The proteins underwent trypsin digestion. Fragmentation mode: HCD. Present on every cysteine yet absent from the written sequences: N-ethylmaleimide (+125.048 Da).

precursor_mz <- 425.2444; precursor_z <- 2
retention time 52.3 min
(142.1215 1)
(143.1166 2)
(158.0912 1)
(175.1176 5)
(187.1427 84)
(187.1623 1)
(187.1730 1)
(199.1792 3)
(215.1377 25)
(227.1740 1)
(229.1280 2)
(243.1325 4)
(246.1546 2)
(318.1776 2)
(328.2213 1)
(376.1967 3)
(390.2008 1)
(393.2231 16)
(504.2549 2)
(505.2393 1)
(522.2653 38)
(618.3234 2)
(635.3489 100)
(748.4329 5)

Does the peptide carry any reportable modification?
Negative.

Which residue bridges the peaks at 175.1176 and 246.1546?
The match is alanine (A): gap 71.0370, residue mass 71.0371.

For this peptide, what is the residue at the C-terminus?
Arginine, written R.

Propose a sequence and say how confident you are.
TLIEFAR
Certainty: 99%
Other possibilities: nothing close

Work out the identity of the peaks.
158.09: y1-NH3; 175.12: y1; 187.14: a2; 199.18: internal-LI-CO; 215.14: b2; 227.17: internal-LI; 229.13: y2-NH3; 243.13: internal-IE; 246.15: y2; 318.18: y5++; 328.22: b3; 376.20: y3-NH3; 390.20: internal-IEF; 393.22: y3; 504.25: y4-H2O; 505.24: y4-NH3; 522.27: y4; 618.32: y5-NH3; 635.35: y5; 748.43: y6

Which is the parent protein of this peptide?
Cytosol aminopeptidase family, catalytic domain-domain containing protein (AAT19DRAFT_12096, A0A2T0AFA6, Rhodotorula toruloides), residues 515 to 521; the same sequence is also encoded elsewhere (other genes: 3).

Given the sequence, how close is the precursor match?
Compared with the calculated m/z (425.2451), the error amounts to -1.6 ppm.